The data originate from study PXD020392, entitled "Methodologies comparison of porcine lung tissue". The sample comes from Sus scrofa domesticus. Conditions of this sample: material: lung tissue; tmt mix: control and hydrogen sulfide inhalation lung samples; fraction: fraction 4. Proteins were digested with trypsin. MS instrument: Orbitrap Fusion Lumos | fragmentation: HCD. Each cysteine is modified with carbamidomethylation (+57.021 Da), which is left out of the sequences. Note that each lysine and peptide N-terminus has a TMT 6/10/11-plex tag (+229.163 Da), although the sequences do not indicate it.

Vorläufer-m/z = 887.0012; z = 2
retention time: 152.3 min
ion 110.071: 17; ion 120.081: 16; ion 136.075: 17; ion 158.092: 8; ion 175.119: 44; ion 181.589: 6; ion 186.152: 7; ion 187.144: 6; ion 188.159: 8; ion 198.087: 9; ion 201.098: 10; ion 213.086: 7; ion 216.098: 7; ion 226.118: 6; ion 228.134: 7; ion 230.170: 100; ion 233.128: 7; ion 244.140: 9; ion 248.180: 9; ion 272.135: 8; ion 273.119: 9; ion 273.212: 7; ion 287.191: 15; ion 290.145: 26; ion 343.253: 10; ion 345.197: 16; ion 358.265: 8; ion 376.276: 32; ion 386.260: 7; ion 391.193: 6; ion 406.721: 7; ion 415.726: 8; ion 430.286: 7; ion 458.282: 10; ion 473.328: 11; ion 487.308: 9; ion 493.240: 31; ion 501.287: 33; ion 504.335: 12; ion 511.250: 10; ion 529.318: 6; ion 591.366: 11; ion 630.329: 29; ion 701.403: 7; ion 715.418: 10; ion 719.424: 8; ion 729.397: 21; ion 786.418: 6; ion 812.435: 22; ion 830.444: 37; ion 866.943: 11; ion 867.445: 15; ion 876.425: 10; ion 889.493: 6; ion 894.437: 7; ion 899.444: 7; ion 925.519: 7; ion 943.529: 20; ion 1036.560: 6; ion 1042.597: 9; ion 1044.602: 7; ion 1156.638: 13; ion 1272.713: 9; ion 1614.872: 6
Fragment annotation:
m/z 175.12: y1
m/z 290.15: y2
m/z 391.19: y3
m/z 1044.60: y9
m/z 1272.71: y11
m/z 287.19: b1
m/z 386.26: b2
m/z 501.29: b3
m/z 630.33: b4
m/z 729.40: b5
m/z 830.44: b6
m/z 943.53: b7
m/z 1042.60: b8
m/z 1156.64: b9
m/z 158.09: y1-NH3
m/z 272.14: y2-H2O
m/z 273.12: y2-NH3
m/z 812.44: b6-H2O
m/z 925.52: b7-H2O
m/z 358.27: a2
m/z 701.40: a5
m/z 230.17: intact tag
Peptide call: GVDEVTIVNILTN[Deamidated]R, confident, 99%
Modified residues: deamidation on N13; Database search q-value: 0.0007; Measured neutral mass: 1771.988 Da; Residues the ladder does not order: none